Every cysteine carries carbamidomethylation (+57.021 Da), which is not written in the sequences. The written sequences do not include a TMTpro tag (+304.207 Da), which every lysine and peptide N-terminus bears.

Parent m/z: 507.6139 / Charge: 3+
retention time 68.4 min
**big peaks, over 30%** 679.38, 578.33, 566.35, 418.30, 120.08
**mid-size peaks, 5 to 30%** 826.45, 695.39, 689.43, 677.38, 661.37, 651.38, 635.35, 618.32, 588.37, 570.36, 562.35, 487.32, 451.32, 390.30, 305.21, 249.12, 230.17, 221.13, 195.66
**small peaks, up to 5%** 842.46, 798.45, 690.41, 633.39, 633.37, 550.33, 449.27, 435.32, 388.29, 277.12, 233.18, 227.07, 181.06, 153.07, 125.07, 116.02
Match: ICTFEDK
Posterior probability: 0.99
Mods: only the fixed ones
Formula: C55[13C]14H111N11[15N]4O20S
Calculated mass: 1519.8202 Da
Mass error: -0.2 ppm
Bond coverage: 6 of 6
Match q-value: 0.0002
Protein match: RCG25289 (Epm2aip1, A6I3J2)
Observed mass: 1519.820 Da
Fragment matches:
120.08 immonium F
221.13 int TF-CO
249.12 int TF
277.12 int FE
305.21 whole tag
390.30 a1
418.30 b1
451.32 y1
550.33 a2
566.35 y2
578.33 b2
651.38 a3
661.37 b3-H2O
677.38 y3-H2O
679.38 b3
695.39 y3
798.45 a4
826.45 b4
842.46 y4

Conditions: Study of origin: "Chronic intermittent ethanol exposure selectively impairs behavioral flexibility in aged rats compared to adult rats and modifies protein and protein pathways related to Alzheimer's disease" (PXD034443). The specimen is from Rattus norvegicus. Sample details: material: hippocampus; time: young adult (8 weeks old at start); tmt mix: ethanol gavage and water gavage rats; fraction: 3. For digestion, trypsin was used. MS/MS acquired on Q Exactive HF.